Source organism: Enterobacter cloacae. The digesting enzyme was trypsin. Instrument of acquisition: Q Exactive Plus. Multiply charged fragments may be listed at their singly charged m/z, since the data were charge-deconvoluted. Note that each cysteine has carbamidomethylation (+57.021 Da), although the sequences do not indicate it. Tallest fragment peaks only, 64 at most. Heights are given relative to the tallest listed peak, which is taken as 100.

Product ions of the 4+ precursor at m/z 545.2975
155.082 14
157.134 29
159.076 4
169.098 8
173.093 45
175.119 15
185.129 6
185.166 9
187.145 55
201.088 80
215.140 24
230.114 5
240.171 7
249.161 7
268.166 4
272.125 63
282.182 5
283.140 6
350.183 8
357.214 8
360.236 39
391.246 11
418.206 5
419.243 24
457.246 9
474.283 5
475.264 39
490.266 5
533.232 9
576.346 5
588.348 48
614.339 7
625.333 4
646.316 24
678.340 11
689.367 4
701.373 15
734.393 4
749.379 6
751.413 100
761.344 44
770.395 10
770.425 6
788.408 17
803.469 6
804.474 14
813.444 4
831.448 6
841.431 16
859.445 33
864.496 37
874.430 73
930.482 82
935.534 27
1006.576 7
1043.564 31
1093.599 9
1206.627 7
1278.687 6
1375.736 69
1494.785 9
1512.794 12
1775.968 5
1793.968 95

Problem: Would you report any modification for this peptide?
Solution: None to report.

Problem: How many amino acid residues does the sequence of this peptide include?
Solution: Residue count: 21.

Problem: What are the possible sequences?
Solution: AEAIPALHPGQSAAIYLDGKR - 0.99

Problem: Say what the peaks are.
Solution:
751.41 → y6
1793.97 → y17
201.09 → b2
1375.74 → y13
272.13 → b3
588.35 → y5
173.09 → a2
475.26 → y4
360.24 → y3
864.50 → y7
157.13 → internal AI-CO
935.53 → y8
419.24 → internal PALH
175.12 → y1
155.08 → internal PG
1512.79 → y14
1494.79 → y14-H2O
1093.60 → y10
169.10 → internal PA
1006.58 → y9
1278.69 → y12
185.13 → internal AI
283.14 → internal PGQ
230.11 → internal SAA
1775.97 → y17-H2O
282.18 → internal AIP
159.08 → internal SA
813.44 → y15²⁺

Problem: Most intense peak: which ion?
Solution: mz=751.413; ion=y6; description=the last 6 residues (YLDGKR), charge 1+

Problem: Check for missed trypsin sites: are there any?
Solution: Total missed: 1 (after K20).

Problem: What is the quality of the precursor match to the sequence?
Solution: Theoretical m/z 545.2971; mass error +0.7 ppm.